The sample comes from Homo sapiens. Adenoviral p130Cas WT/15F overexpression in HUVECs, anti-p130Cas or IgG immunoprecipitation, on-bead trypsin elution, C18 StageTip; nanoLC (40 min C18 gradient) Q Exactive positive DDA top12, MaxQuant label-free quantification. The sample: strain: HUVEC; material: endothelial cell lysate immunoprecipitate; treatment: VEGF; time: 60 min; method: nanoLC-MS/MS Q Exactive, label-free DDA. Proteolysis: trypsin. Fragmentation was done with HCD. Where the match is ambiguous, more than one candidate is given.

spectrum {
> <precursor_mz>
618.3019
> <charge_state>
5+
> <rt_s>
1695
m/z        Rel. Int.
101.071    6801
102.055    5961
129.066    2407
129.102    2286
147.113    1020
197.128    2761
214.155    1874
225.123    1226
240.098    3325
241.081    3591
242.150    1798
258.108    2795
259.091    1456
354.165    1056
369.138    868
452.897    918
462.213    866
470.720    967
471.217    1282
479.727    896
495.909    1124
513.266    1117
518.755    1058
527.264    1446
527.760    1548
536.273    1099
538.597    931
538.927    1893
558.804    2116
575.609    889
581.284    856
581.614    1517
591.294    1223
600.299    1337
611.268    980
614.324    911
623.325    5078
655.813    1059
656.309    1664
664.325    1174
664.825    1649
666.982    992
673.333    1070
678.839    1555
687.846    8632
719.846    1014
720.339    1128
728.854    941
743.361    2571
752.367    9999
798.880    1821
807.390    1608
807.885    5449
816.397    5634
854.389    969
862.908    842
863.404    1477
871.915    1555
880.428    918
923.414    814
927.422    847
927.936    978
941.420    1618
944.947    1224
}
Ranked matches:
1. QLEEEKNSLQEQQEEEEEARKNLEK 0.99
Mods: none; Chemical formula: C126H207N37O53; Calculated mass: 3086.4640 Da; Intensity explained: 79%; Cleavages seen: 11 of 24; Organism: Homo sapiens
Peaks accounted for: y12++ at 752.367; y11++ at 687.846; a1+ at 101.071; immonium E at 102.055; y13++ at 816.397; y13-NH3++ at 807.885; y10++ at 623.325; int(EE-H2O) at 241.081; int(QE-H2O) at 240.098; int(QE) at 258.108; y12-H2O++ at 743.361; y1-H2O+ at 129.102; y9++ at 558.804; a2+ at 214.155; b2+ at 242.150; b11-NH3++ at 656.309; b11++ at 664.825; b8-NH3+ at 941.420; y13-H2O++ at 807.390; y11-H2O++ at 678.839; y14-NH3++ at 871.915; b9-NH3++ at 527.760; int(EE) at 259.091; b9-H2O++ at 527.264; b10++ at 600.299; b8-NH3++ at 471.217; b2-NH3+ at 225.123; y15++ at 944.947; b10-H2O++ at 591.294; b12-NH3++ at 720.339; b9++ at 536.273; b11-H2O++ at 655.813; b3-NH3+ at 354.165; y1+ at 147.113; b12-H2O++ at 719.846; b5-H2O+ at 611.268; b7-NH3+ at 854.389; b8-H2O++ at 470.720; b12++ at 728.854; y14++ at 880.428; y10-H2O++ at 614.324; b8++ at 479.727